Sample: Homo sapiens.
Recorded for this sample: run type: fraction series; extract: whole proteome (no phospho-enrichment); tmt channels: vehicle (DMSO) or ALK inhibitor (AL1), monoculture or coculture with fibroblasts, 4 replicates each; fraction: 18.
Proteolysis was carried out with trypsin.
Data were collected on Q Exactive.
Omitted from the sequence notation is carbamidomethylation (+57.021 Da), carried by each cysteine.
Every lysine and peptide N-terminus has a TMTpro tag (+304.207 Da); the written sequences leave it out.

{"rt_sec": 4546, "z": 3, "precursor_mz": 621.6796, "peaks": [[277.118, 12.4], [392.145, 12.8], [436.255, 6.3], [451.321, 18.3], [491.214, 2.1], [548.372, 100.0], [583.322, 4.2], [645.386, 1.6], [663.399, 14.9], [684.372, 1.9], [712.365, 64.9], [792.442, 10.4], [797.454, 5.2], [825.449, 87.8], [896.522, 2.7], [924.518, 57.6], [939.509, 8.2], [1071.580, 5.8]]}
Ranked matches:
1. MFEIVFEDPK (confidence 0.99)
Calculated monoisotopic mass: 1862.0145 Da | Error: +1.3 ppm | Share of listed intensity explained: 100% | Backbone bonds with an ion: 9 of 9 | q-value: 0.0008 | From protein: Bifunctional glutamate/proline--tRNA ligase (EPRS1, P07814) | Protein positions: 1251-1260 | Precursor neutral mass: 1862.017 Da | Stretches of unproven order: none
Annotation: 277.118 [internal FE], 392.145 [internal FED], 436.255 [b1+], 451.321 [y1+], 491.214 [internal VFED], 548.372 [y2+], 583.322 [b2+], 645.386 [y3-H2O+], 663.399 [y3+], 684.372 [a3+], 712.365 [b3+], 792.442 [y4+], 797.454 [a4+], 825.449 [b4+], 896.522 [a5+], 924.518 [b5+], 939.509 [y5+], 1071.580 [b6+]